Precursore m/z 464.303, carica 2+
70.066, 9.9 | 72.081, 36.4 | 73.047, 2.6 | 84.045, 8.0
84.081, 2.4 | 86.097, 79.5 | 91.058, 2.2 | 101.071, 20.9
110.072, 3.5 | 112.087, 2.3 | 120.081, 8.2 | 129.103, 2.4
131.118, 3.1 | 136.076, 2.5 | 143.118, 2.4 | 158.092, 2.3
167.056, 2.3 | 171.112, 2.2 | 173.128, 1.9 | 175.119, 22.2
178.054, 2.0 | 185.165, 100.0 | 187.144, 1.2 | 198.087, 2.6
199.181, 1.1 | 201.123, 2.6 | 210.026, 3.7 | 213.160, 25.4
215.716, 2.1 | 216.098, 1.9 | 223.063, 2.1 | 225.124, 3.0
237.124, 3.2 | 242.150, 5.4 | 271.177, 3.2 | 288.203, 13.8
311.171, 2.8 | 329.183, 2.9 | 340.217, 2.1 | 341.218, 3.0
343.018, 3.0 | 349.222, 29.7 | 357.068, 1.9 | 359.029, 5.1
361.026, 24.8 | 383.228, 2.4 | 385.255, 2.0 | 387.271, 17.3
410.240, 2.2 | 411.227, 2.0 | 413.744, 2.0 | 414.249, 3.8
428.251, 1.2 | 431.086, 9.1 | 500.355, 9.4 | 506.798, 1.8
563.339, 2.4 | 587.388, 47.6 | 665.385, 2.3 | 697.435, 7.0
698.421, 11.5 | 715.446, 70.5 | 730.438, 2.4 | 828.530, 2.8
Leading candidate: VIQSIVLR (confident)
Share of listed intensity explained: 81%; Residues the ladder does not order: none
Peak identities:
immonium V	72.081
immonium Q-NH3	84.045
immonium L/I	86.097
immonium Q	101.071
immonium R-NH3	112.087
y1-NH3	158.092
int(SI-CO)	173.128
y1	175.119
a2	185.165
int(QS-H2O)	198.087
int(SI)	201.123
b2	213.160
int(QS)	216.098
int(IQ)	242.150
y2-NH3	271.177
y2	288.203
int(IQS-H2O)	311.171
int(IQS)	329.183
b3	341.218
y6-H2O^2+	349.222
y3	387.271
b4-H2O	410.240
b4-NH3	411.227
b4	428.251
y4	500.355
y5	587.388
y6-H2O	697.435
y6-NH3	698.421
y6	715.446
y7	828.530

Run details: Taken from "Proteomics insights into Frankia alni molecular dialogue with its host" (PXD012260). Sample origin: Frankia alni ACN14a. Sample conditions: strain: ACN14a. Protein digestion was performed with trypsin. The instrument used was Q Exactive.